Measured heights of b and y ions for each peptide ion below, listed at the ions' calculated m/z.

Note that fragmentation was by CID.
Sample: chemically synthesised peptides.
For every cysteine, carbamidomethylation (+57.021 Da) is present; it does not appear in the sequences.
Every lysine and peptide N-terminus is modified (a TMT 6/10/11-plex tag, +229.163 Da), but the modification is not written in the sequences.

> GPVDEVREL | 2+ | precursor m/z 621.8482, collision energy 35
• 287.1917, 8 <b1>
• 417.2456, 2 <y3>
• 478.7560, 1 <y8^2+>
• 483.3128, 9 <b3>
• 491.7796, 37 <b7^2+>
• 516.3140, 83 <y4>
• 556.3009, 12 <b8^2+>
• 598.3398, 100 <b4>
• 645.3566, 67 <y5>
• 727.3824, 80 <b5>
• 760.3835, 4 <y6>
• 826.4508, 13 <b6>
• 956.5048, 11 <y8>

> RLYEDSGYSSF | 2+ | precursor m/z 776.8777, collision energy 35
• 253.1183, 5 <y2>
• 340.1503, 3 <y3>
• 386.2713, 6 <b1>
• 453.7478, 100 <b5^2+>
• 497.2638, 5 <b6^2+>
• 499.3554, 2 <b2>
• 503.2137, 1 <y4>
• 525.7745, 14 <b7^2+>
• 607.3062, 39 <b8^2+>
• 647.2672, 10 <y6>
• 650.8222, 55 <b9^2+>
• 662.4187, 10 <b3>
• 694.3382, 59 <b10^2+>
• 762.2941, 6 <y7>
• 791.4613, 11 <b4>
• 906.4882, 65 <b5>
• 993.5203, 5 <b6>
• 1050.5417, 12 <b7>
• 1054.4000, 1 <y9>
• 1213.6051, 22 <b8>
• 1300.6371, 8 <b9>
• 1387.6691, 2 <b10>

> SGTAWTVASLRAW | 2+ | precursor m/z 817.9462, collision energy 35
• 276.1343, 2 <y2>
• 317.2022, 8 <b1>
• 374.2237, 7 <b2>
• 432.2354, 5 <y3>
• 475.2714, 21 <b3>
• 545.3195, 8 <y4>
• 546.3085, 33 <b4>
• 580.8142, 1 <y10^2+>
• 632.3515, 14 <y5>
• 659.8488, 3 <y12^2+>
• 680.3828, 100 <b11^2+>
• 703.3886, 28 <y6>
• 715.9013, 21 <b12^2+>
• 732.3878, 27 <b5>
• 802.4570, 20 <y7>
• 833.4355, 29 <b6>
• 903.5047, 32 <y8>
• 932.5039, 25 <b7>
• 1003.5410, 30 <b8>
• 1089.5840, 32 <y9>
• 1090.5730, 30 <b9>
• 1160.6211, 18 <y10>
• 1203.6571, 4 <b10>
• 1261.6688, 7 <y11>
• 1318.6902, 17 <y12>

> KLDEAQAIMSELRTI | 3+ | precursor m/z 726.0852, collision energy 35
• 294.2177, 2 <b1^2+>
• 350.7597, 2 <b2^2+>
• 359.7083, 4 <y6^2+>
• 389.2507, 4 <y3>
• 408.2732, 48 <b3^2+>
• 472.7945, 15 <b4^2+>
• 502.3347, 31 <y4>
• 508.3130, 16 <b5^2+>
• 517.2892, 7 <y9^2+>
• 572.3423, 69 <b6^2+>
• 581.3184, 2 <y10^2+>
• 587.4281, 4 <b1>
• 607.8609, 100 <b7^2+>
• 616.8370, 2 <y11^2+>
• 631.3774, 6 <y5>
• 664.4030, 58 <b8^2+>
• 681.3583, 4 <y12^2+>
• 700.5121, 4 <b2>
• 718.4094, 12 <y6>
• 729.9232, 6 <b9^2+>
• 773.4392, 7 <b10^2+>
• 815.5391, 5 <b3>
• 837.9604, 27 <b11^2+>
• 849.4499, 34 <y7>
• 894.5025, 5 <b12^2+>
• 944.5817, 4 <b4>
• 962.5339, 21 <y8>
• 972.5530, 3 <b13^2+>
• 1015.6188, 5 <b5>
• 1023.0769, 2 <b14^2+>
• 1033.5710, 15 <y9>
• 1143.6774, 2 <b6>
• 1161.6296, 5 <y10>
• 1214.7145, 3 <b7>
• 1232.6667, 5 <y11>
• 1361.7094, 12 <y12>
• 1476.7363, 1 <y13>

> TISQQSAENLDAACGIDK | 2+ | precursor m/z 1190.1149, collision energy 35
• 376.2757, 36 <y1>
• 444.3019, 7 <b2>
• 491.3027, 10 <y2>
• 531.3340, 7 <b3>
• 604.3867, 4 <y3>
• 659.3926, 13 <b4>
• 661.4082, 14 <y4>
• 787.4511, 20 <b5>
• 821.4388, 20 <y5>
• 860.9223, 1 <y14^2+>
• 874.4832, 21 <b6>
• 892.4760, 22 <y6>
• 945.5203, 18 <b7>
• 963.5131, 100 <y7>
• 1074.5629, 35 <b8>
• 1078.5400, 27 <y8>
• 1301.6898, 18 <b10>
• 1305.6670, 28 <y10>
• 1416.7168, 79 <b11>
• 1434.7096, 12 <y11>
• 1487.7539, 18 <b12>
• 1505.7467, 11 <y12>
• 1558.7910, 15 <b13>
• 1592.7788, 19 <y13>
• 1718.8217, 4 <b14>
• 1720.8373, 5 <y14>
• 1775.8431, 2 <b15>
• 1888.9272, 5 <b16>
• 1935.9280, 8 <y16>

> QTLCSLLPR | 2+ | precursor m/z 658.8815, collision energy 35
• 272.1717, 19 <y2>
• 358.2288, 40 <b1>
• 373.2049, 1 <y6^2+>
• 385.2558, 10 <y3>
• 429.7469, 1 <y7^2+>
• 459.2765, 34 <b2>
• 480.2708, 3 <y8^2+>
• 498.3398, 13 <y4>
• 572.3605, 22 <b3>
• 585.3719, 23 <y5>
• 732.3912, 23 <b4>
• 745.4025, 44 <y6>
• 819.4232, 30 <b5>
• 858.4866, 60 <y7>
• 932.5073, 69 <b6>
• 959.5342, 88 <y8>
• 1045.5913, 100 <b7>
• 1142.6440, 18 <b8>

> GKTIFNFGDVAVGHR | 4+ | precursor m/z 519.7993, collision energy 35
• 175.1190, 2 <y1>
• 185.1033, 1 <y3^2+>
• 234.6375, 5 <y4^2+>
• 270.1561, 8 <y5^2+>
• 312.1779, 4 <y2>
• 319.6903, 17 <y6^2+>
• 369.1993, 43 <y3>
• 373.2523, 3 <b3^2+>
• 377.2037, 3 <y7^2+>
• 405.7145, 4 <y8^2+>
• 429.7943, 30 <b4^2+>
• 468.2677, 44 <y4>
• 479.2487, 4 <y9^2+>
• 503.3285, 20 <b5^2+>
• 539.3049, 53 <y5>
• 560.3500, 51 <b6^2+>
• 633.8842, 10 <b7^2+>
• 634.6928, 16 <b14^3+>
• 638.3733, 8 <y6>
• 662.3949, 14 <b8^2+>
• 719.9084, 100 <b9^2+>
• 753.4002, 7 <y7>
• 769.4426, 42 <b10^2+>
• 804.9611, 46 <b11^2+>
• 810.4217, 6 <y8>
• 854.4954, 2 <b12^2+>
• 883.0061, 1 <b13^2+>